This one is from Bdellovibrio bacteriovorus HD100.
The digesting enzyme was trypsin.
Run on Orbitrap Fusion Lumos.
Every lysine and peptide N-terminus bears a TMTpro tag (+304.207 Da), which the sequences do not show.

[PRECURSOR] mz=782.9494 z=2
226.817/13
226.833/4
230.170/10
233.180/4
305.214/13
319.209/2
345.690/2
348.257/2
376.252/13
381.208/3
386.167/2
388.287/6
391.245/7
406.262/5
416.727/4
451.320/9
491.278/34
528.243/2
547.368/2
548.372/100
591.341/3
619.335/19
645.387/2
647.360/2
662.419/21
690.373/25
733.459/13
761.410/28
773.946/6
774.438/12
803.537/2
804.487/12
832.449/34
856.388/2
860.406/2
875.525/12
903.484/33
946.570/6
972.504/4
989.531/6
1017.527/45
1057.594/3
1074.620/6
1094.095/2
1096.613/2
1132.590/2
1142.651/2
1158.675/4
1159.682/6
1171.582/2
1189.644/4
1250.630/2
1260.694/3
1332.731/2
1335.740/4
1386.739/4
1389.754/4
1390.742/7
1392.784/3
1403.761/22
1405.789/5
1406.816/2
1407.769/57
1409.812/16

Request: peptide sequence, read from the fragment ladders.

The precursor is at m/z 782.9494, its charge is 2+, and its neutral mass is 1563.884 Da.

y series (read from the C-terminus; start 19.018, water plus a proton):
y1 451.320: +432.302 = K(+304.21)
y2 548.372: +97.052 = P
y3 662.419: +114.047 = N
y5 804.487: +142.068 = maybe A + A
y6 875.525: +71.038 = A
y7 946.570: +71.045 = A
y8 1074.620: +128.050 = Q
y9 1189.644: +115.024 = D
Spacing between the final y ion and MH+: 375.25 = A with the terminal +304.21

b ions read from the N-terminal end; the starting point is a proton (1.007):
b1 376.252: +375.245 = A with the terminal +304.21
b2 491.278: +115.026 = D
b3 619.335: +128.057 = Q
b4 690.373: +71.038 = A
b5 761.410: +71.037 = A
b6 832.449: +71.039 = A
b7 903.484: +71.035 = A
b8 1017.527: +114.043 = N
Last b -> MH+ - H2O (whole peptide): 529.35 = a gap that may be K(+304.21) + P (this step gives no order)

Assigned peptide ADQAAAANPK, theoretical mass 1563.887 Da.

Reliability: near certain
Explained peaks: 305.214 whole tag; 348.257 a1; 376.252 b1; 386.167 internal-DQAA; 451.320 y1; 491.278 b2; 548.372 y2; 591.341 a3; 619.335 b3; 645.387 y3-NH3; 662.419 y3; 690.373 b4; 761.410 b5; 773.946 precursor-H2O++; 774.438 precursor-NH3++; 804.487 y5; 832.449 b6; 875.525 y6; 903.484 b7; 946.570 y7; 989.531 a8; 1017.527 b8; 1057.594 y8-NH3; 1074.620 y8; 1189.644 y9